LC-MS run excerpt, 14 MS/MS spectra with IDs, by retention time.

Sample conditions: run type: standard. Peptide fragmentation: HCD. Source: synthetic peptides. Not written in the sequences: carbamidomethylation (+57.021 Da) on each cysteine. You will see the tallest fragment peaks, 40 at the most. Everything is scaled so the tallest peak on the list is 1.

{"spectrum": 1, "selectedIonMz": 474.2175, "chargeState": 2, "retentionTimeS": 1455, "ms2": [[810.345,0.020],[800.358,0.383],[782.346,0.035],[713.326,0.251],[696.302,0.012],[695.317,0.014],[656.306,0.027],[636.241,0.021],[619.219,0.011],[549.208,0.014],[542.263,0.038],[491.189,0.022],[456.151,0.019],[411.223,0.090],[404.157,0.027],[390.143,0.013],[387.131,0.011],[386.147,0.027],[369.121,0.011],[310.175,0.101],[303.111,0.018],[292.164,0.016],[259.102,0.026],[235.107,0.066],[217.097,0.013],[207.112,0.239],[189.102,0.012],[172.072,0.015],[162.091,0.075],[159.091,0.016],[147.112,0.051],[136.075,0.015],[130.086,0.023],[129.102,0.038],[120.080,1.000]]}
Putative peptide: FSGNMTYK [secure]
Labelled peaks: 120.080: F immonium, 129.102: y1-H2O, 130.086: y1-NH3, 136.075: Y immonium, 147.112: y1, 172.072: internal GN, 207.112: a2, 217.097: b2-H2O, 235.107: b2, 259.102: internal SGN, 292.164: y2-H2O, 303.111: internal GNM, 310.175: y2, 390.143: internal SGNM, 404.157: internal GNMT, 411.223: y3, 542.263: y4, 656.306: y5, 695.317: y6-H2O, 696.302: y6-NH3, 713.326: y6, 782.346: y7-H2O, 800.358: y7

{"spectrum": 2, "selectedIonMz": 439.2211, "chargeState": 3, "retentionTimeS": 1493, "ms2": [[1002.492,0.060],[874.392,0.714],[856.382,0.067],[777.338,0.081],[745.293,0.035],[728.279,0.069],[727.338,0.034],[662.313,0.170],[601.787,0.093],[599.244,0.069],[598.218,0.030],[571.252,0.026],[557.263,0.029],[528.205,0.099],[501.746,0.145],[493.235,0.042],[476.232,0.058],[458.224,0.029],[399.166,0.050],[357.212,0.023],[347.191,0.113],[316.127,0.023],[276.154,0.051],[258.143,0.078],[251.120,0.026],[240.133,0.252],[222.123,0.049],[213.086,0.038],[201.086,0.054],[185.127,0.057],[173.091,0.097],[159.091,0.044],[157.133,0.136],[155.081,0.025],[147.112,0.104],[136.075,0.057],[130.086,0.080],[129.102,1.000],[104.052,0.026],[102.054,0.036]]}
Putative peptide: IAEKPDWEAEK [secure]
Labelled peaks: 102.054: E immonium, 129.102: y1-H2O, 130.086: y1-NH3, 147.112: y1, 157.133: a2, 159.091: W immonium, 173.091: internal AE-CO, 185.127: b2, 201.086: internal AE, 213.086: internal PD, 258.143: y2-H2O, 276.154: y2, 316.127: internal WE, 347.191: y3, 399.166: internal PDW, 458.224: y4-H2O, 476.232: y4, 493.235: y8-NH3²⁺, 501.746: y8²⁺, 528.205: internal PDWE, 557.263: y9-H2O²⁺, 599.244: internal PDWEA, 601.787: y10²⁺, 662.313: y5, 777.338: y6, 856.382: y7-H2O, 874.392: y7, 1002.492: y8

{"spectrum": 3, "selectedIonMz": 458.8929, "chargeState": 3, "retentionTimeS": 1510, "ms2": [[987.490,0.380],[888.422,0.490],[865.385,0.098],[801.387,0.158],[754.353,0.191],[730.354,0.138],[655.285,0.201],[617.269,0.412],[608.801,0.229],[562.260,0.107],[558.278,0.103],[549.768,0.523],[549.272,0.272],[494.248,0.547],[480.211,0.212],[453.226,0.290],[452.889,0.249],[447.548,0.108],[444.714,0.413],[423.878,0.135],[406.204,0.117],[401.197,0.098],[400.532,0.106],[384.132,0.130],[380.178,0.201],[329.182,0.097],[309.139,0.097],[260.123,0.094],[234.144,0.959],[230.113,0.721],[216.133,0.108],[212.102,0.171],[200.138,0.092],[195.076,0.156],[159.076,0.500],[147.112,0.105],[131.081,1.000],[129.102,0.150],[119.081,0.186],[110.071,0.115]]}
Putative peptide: SATQVSAIHMDSK [secure]
Labelled peaks: 110.071: H immonium, 129.102: y1-H2O, 131.081: a2, 147.112: y1, 159.076: b2, 212.102: internal TQ-H2O, 216.133: y2-H2O, 230.113: internal TQ, 234.144: y2, 260.123: b3, 309.139: y5²⁺, 329.182: internal TQV, 384.132: internal HMD, 401.197: y7²⁺, 406.204: y11³⁺, 444.714: y8²⁺, 452.889: p-H2O³⁺, 453.226: internal AIHM, 480.211: y4, 494.248: y9²⁺, 549.272: y10-H2O²⁺, 549.768: y10-NH3²⁺, 558.278: y10²⁺, 562.260: b11-H2O²⁺, 608.801: y11²⁺, 617.269: y5, 730.354: y6, 801.387: y7, 888.422: y8, 987.490: y9

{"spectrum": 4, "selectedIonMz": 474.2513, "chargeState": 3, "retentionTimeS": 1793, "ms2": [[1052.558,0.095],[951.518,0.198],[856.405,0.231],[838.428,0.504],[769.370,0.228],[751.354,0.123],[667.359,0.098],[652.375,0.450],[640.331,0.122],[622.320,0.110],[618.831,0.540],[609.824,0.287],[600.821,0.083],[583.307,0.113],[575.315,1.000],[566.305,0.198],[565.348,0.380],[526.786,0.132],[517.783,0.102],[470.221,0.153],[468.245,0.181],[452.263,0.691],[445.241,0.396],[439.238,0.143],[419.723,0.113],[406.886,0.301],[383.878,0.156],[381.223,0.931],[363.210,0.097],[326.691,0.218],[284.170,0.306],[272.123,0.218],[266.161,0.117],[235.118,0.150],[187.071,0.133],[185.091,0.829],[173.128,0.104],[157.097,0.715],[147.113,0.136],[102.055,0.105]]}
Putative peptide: SPSPTLGESLAPHK [secure]
Labelled peaks: 102.055: E immonium, 147.113: y1, 157.097: a2, 185.091: b2, 187.071: internal GE, 235.118: internal PH, 266.161: y2-H2O, 272.123: b3, 284.170: y2, 326.691: y6²⁺, 363.210: y3-H2O, 381.223: y3, 383.878: y11³⁺, 419.723: y8²⁺, 445.241: y13³⁺, 452.263: y4, 468.245: p-H2O³⁺, 470.221: b5, 517.783: y10-H2O²⁺, 526.786: y10²⁺, 565.348: y5, 566.305: y11-H2O²⁺, 575.315: y11²⁺, 583.307: b6, 609.824: y12-H2O²⁺, 618.831: y12²⁺, 622.320: b7-H2O, 640.331: b7, 652.375: y6, 667.359: y13²⁺, 751.354: b8-H2O, 769.370: b8, 838.428: y8, 856.405: b9, 951.518: y9, 1052.558: y10

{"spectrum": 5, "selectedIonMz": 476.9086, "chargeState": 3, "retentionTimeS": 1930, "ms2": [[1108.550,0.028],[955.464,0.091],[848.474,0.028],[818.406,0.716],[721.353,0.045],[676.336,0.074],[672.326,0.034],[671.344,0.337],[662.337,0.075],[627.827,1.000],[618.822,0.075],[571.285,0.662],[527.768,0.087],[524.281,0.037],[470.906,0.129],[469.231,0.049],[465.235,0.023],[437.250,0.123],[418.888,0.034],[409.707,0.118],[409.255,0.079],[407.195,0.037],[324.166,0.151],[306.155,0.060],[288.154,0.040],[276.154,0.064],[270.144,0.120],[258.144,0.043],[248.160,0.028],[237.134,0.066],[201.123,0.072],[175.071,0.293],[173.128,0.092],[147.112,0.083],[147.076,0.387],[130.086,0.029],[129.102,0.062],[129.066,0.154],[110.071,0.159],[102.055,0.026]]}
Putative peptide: SSLSVHPSNLMEK [secure]
Labelled peaks: 102.055: E immonium, 110.071: H immonium, 129.102: y1-H2O, 130.086: y1-NH3, 147.076: a2, 147.112: y1, 173.128: internal SL-CO, 175.071: b2, 201.123: internal SL, 237.134: internal VH, 258.144: y2-H2O, 270.144: b3-H2O, 276.154: y2, 288.154: b3, 306.155: internal SVH-H2O, 324.166: internal SVH, 407.195: y3, 409.707: y7²⁺, 418.888: y11³⁺, 437.250: internal LSVH, 469.231: y8-H2O²⁺, 470.906: p-H2O³⁺, 527.768: y9²⁺, 571.285: y10²⁺, 618.822: y11-H2O²⁺, 627.827: y11²⁺, 662.337: y12-H2O²⁺, 671.344: y12²⁺, 721.353: y6, 818.406: y7, 955.464: y8

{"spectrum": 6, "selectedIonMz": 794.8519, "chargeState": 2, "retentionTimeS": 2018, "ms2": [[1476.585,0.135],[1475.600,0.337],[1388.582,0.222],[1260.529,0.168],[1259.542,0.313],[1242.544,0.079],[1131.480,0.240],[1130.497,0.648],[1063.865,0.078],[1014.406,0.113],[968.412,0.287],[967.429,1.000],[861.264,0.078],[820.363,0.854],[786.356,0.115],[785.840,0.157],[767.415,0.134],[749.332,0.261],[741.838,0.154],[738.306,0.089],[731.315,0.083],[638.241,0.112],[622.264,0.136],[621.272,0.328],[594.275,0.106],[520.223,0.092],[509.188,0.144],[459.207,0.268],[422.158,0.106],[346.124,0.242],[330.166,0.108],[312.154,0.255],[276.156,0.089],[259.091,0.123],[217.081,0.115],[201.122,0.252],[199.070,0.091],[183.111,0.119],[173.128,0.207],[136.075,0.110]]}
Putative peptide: ISEEYFAQTDEEK [secure]
Labelled peaks: 136.075: Y immonium, 173.128: a2, 183.111: b2-H2O, 199.070: internal SE-H2O, 201.122: b2, 217.081: internal SE, 259.091: internal EE, 276.156: y2, 312.154: b3-H2O, 330.166: b3, 346.124: internal SEE, 422.158: internal EEY, 459.207: b4, 509.188: internal SEEY, 520.223: y4, 594.275: a5, 621.272: y5, 622.264: b5, 731.315: y6-H2O, 738.306: y12²⁺, 749.332: y6, 785.840: p-H2O²⁺, 820.363: y7, 967.429: y8, 1130.497: y9, 1259.542: y10, 1388.582: y11, 1475.600: y12

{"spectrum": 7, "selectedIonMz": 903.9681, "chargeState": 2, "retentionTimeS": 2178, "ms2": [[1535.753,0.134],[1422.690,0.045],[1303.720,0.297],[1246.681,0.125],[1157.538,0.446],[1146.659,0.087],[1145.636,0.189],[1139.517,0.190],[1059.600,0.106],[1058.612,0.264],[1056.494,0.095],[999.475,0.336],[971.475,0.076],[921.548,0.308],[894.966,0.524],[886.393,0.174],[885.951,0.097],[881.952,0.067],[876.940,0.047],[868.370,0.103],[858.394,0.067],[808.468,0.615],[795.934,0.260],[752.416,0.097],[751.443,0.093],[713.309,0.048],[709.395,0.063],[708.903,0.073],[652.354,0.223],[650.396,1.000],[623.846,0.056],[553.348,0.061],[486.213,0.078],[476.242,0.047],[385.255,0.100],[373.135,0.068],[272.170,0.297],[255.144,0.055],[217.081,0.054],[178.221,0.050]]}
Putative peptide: SESSLGTSHLGTPPALPR [secure]
Labelled peaks: 217.081: b2, 255.144: y2-NH3, 272.170: y2, 373.135: b4-H2O, 385.255: y3, 486.213: b5-H2O, 553.348: y5, 623.846: y12²⁺, 650.396: y6, 652.354: y13²⁺, 708.903: y14²⁺, 751.443: y7, 752.416: y15²⁺, 795.934: y16²⁺, 808.468: y8, 858.394: a9, 868.370: b9-H2O, 886.393: b9, 894.966: p-H2O²⁺, 921.548: y9, 971.475: a10, 999.475: b10, 1056.494: b11, 1058.612: y10, 1139.517: b12-H2O, 1145.636: y11, 1157.538: b12, 1246.681: y12, 1303.720: y13, 1422.690: b15, 1535.753: b16

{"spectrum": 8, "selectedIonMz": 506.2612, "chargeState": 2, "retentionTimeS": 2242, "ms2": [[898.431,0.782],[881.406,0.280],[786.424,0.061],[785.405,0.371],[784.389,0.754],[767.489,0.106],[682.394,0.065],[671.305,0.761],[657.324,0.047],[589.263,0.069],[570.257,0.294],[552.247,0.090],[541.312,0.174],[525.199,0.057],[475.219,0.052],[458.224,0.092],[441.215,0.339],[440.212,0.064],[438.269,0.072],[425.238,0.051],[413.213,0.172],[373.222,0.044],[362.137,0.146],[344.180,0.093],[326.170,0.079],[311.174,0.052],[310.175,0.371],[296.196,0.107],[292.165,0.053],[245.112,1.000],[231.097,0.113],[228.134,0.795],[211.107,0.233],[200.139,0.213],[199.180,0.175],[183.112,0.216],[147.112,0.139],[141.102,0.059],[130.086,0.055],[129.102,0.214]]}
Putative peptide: INITEMYK [secure]
Labelled peaks: 129.102: y1-H2O, 130.086: y1-NH3, 147.112: y1, 200.139: a2, 211.107: b2-NH3, 228.134: b2, 231.097: internal TE, 292.165: y2-H2O, 310.175: y2, 326.170: internal ITE-H2O, 344.180: internal ITE, 362.137: internal TEM, 425.238: b4-NH3, 441.215: y3, 458.224: internal NITE, 475.219: internal ITEM, 525.199: internal TEMY, 552.247: y4-H2O, 570.257: y4, 671.305: y5, 784.389: y6, 881.406: y7-NH3, 898.431: y7

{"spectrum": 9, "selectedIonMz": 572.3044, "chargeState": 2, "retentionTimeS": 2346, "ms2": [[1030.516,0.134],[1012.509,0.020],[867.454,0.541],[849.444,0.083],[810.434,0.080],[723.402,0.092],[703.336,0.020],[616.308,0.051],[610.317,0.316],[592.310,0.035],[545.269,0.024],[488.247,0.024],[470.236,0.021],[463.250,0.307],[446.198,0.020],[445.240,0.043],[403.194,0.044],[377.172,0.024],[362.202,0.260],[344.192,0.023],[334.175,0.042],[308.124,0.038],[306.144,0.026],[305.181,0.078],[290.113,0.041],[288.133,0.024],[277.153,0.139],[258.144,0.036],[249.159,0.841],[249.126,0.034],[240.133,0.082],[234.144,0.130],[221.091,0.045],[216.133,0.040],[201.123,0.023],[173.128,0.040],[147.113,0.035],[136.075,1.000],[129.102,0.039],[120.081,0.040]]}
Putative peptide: LYGSIFTGASK [secure]
Labelled peaks: 120.081: F immonium, 129.102: y1-H2O, 136.075: Y immonium, 147.113: y1, 173.128: internal SI-CO, 201.123: internal SI, 216.133: y2-H2O, 221.091: internal YG, 234.144: y2, 240.133: internal GSI-H2O, 249.159: a2, 258.144: internal GSI, 277.153: b2, 288.133: internal FTG-H2O, 290.113: internal YGS-H2O, 305.181: y3, 306.144: internal FTG, 308.124: internal YGS, 334.175: b3, 344.192: y4-H2O, 362.202: y4, 403.194: b4-H2O, 445.240: y5-H2O, 463.250: y5, 592.310: y6-H2O, 610.317: y6, 723.402: y7, 810.434: y8, 849.444: y9-H2O, 867.454: y9, 1012.509: y10-H2O, 1030.516: y10

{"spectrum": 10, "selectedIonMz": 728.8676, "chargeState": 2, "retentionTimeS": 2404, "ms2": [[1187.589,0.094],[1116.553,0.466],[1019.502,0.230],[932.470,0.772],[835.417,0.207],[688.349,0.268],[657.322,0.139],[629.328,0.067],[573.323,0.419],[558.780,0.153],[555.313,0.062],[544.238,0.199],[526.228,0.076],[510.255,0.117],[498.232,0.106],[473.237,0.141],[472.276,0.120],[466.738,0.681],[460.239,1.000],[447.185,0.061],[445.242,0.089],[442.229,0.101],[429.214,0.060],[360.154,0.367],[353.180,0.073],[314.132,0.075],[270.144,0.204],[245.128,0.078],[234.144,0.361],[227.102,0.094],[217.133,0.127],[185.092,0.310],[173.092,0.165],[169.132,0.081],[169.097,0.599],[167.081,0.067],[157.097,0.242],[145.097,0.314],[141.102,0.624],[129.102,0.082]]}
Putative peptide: TAPAPSPFDLPESK [secure]
Labelled peaks: 129.102: y1-H2O, 141.102: internal AP-CO, 145.097: a2, 157.097: internal PS-CO, 167.081: internal PS-H2O, 169.097: internal AP, 173.092: b2, 185.092: internal PS, 217.133: internal PF-CO, 227.102: internal PE, 234.144: y2, 245.128: internal PF, 270.144: b3, 314.132: internal PES, 353.180: internal PAPS, 360.154: internal PFD, 429.214: internal PSPF, 442.229: y4-H2O, 447.185: internal SPFD, 460.239: y4, 466.738: y8²⁺, 473.237: internal PFDL, 510.255: y9²⁺, 544.238: internal PSPFD, 555.313: y5-H2O, 558.780: y10²⁺, 573.323: y5, 657.322: internal PSPFDL, 688.349: y6, 835.417: y7, 932.470: y8, 1019.502: y9, 1116.553: y10, 1187.589: y11

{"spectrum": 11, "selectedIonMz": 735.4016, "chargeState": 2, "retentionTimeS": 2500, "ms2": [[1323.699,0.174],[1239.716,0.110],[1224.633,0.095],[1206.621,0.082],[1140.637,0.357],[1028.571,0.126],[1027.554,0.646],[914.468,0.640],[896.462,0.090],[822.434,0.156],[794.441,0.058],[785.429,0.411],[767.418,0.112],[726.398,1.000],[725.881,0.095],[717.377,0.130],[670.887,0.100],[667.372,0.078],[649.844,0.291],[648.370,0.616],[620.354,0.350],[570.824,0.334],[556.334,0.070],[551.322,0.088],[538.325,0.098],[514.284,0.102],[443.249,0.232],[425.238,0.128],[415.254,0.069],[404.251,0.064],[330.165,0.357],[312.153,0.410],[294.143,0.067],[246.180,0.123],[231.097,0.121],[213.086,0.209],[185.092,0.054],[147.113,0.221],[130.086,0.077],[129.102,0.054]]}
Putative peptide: ETVLLEHPFSAVK [secure]
Labelled peaks: 129.102: y1-H2O, 130.086: y1-NH3, 147.113: y1, 213.086: b2-H2O, 231.097: b2, 246.180: y2, 312.153: b3-H2O, 330.165: b3, 404.251: y4, 415.254: a4, 425.238: b4-H2O, 443.249: b4, 514.284: y9²⁺, 538.325: b5-H2O, 551.322: y5, 556.334: b5, 570.824: y10²⁺, 620.354: y11²⁺, 648.370: y6, 670.887: y12²⁺, 726.398: p-H2O²⁺, 767.418: y7-H2O, 785.429: y7, 794.441: a7, 822.434: b7, 896.462: y8-H2O, 914.468: y8, 1027.554: y9, 1140.637: y10, 1206.621: b11-H2O, 1224.633: b11, 1239.716: y11, 1323.699: b12

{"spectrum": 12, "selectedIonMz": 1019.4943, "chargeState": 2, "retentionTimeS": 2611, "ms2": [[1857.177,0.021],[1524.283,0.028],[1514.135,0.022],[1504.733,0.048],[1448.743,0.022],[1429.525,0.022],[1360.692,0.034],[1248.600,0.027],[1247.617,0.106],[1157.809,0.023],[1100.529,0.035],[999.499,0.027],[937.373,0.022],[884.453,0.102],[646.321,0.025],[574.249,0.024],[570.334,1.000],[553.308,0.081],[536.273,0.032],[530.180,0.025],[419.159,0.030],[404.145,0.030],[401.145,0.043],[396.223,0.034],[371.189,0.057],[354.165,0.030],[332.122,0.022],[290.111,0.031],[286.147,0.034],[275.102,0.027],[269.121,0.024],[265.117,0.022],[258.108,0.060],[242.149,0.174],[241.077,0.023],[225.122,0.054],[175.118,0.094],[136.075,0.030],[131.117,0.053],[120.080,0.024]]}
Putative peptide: LQEYGSIFTDAQDPGLQR [secure]
Labelled peaks: 120.080: F immonium, 136.075: Y immonium, 175.118: y1, 225.122: b2-NH3, 242.149: b2, 258.108: internal QE, 286.147: y2-NH3, 354.165: b3-NH3, 371.189: b3, 396.223: internal PGLQ, 553.308: y5-NH3, 570.334: y5, 574.249: b5-NH3, 884.453: y8, 1100.529: y10, 1360.692: y12, 1504.733: y14

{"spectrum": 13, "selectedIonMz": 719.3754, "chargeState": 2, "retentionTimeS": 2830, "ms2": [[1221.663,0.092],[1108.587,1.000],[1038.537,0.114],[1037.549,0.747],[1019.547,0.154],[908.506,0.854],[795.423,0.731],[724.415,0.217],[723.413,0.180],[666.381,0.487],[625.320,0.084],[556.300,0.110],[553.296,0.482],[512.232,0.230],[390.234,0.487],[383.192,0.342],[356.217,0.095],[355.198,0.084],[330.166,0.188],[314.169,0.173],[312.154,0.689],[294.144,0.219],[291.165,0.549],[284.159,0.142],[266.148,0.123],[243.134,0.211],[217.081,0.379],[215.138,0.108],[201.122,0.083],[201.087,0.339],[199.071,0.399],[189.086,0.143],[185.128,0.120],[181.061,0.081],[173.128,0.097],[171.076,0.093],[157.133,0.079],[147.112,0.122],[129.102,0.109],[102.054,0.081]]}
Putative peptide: ESIAELELYVGSK [secure]
Labelled peaks: 102.054: a1, 129.102: y1-H2O, 147.112: y1, 157.133: internal IA-CO, 173.128: internal SI-CO, 185.128: internal IA, 189.086: a2, 199.071: b2-H2O, 201.087: internal AE, 201.122: internal SI, 215.138: internal EL-CO, 217.081: b2, 243.134: internal EL, 291.165: y3, 312.154: b3-H2O, 314.169: internal IAE, 330.166: b3, 356.217: internal LEL, 383.192: b4-H2O, 390.234: y4, 512.232: b5-H2O, 553.296: y5, 625.320: b6-H2O, 666.381: y6, 795.423: y7, 908.506: y8, 1019.547: y9-H2O, 1037.549: y9, 1108.587: y10, 1221.663: y11

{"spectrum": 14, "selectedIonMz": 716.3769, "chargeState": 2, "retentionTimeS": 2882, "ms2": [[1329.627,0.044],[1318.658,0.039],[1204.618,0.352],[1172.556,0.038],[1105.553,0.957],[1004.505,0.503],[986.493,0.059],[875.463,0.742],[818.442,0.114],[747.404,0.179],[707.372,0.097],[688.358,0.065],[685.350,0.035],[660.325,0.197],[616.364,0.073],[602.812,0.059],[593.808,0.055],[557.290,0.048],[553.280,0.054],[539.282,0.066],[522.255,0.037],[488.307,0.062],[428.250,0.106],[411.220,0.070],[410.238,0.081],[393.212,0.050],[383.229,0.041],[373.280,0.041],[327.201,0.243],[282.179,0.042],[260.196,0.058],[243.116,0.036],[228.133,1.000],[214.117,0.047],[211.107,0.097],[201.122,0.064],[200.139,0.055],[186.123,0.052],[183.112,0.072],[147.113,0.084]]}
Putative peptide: LNVTEGAMQDLLK [secure]
Labelled peaks: 147.113: y1, 183.112: internal VT-H2O, 186.123: internal NV-CO, 200.139: a2, 201.122: internal VT, 211.107: b2-NH3, 214.117: internal NV, 228.133: b2, 260.196: y2, 327.201: b3, 373.280: y3, 410.238: b4-H2O, 411.220: b4-NH3, 428.250: b4, 488.307: y4, 539.282: b5-H2O, 553.280: y10²⁺, 557.290: b5, 593.808: y11-H2O²⁺, 602.812: y11²⁺, 616.364: y5, 685.350: b7, 707.372: p-H2O²⁺, 747.404: y6, 818.442: y7, 875.463: y8, 986.493: y9-H2O, 1004.505: y9, 1105.553: y10, 1172.556: b11, 1204.618: y11, 1318.658: y12